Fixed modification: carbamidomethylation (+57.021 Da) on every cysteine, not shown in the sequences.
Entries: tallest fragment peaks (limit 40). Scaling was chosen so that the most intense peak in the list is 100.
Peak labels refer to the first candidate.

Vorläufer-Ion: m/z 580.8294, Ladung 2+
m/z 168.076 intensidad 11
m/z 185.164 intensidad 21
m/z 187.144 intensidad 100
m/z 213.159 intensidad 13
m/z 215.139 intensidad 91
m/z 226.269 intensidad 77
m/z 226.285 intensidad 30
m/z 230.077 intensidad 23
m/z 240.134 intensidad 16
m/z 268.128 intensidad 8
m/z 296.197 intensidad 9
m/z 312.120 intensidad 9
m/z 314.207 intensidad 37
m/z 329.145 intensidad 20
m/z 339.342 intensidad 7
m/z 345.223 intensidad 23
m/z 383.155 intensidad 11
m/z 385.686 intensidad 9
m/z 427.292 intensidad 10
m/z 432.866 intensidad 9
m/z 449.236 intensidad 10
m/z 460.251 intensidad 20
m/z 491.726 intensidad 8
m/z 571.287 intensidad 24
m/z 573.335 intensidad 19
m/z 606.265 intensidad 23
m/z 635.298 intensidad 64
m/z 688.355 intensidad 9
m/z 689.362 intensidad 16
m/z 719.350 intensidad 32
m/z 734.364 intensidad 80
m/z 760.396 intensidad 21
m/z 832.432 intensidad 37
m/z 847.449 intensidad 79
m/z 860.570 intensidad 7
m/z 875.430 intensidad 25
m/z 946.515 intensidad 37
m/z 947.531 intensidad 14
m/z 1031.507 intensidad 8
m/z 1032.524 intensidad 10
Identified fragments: a2 (187.144); b2 (215.139); y8 (734.364); y9 (847.449); y7 (635.298); b3 (314.207); y10 (946.515); internal LV-CO (185.164); internal LV (213.159); b4 (427.292); y5 (449.236); b3-H2O (296.197)
Top candidate: TLVLVGETGSGK
Posterior probability: 90%
Alternatives: nothing close
Modified residues: none | Formula: C50H89N13O18 | Matched intensity: 51% | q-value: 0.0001 | Species: Chlamydomonas reinhardtii | Measured neutral mass: 1159.644 Da

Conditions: The study's record names Synechocystis sp. PCC 6803 and Chlamydomonas reinhardtii. Sample conditions: extract: co-immunoprecipitation eluate, in-gel trypsin digest. The sample was digested using trypsin. Precursor fragmentation: HCD.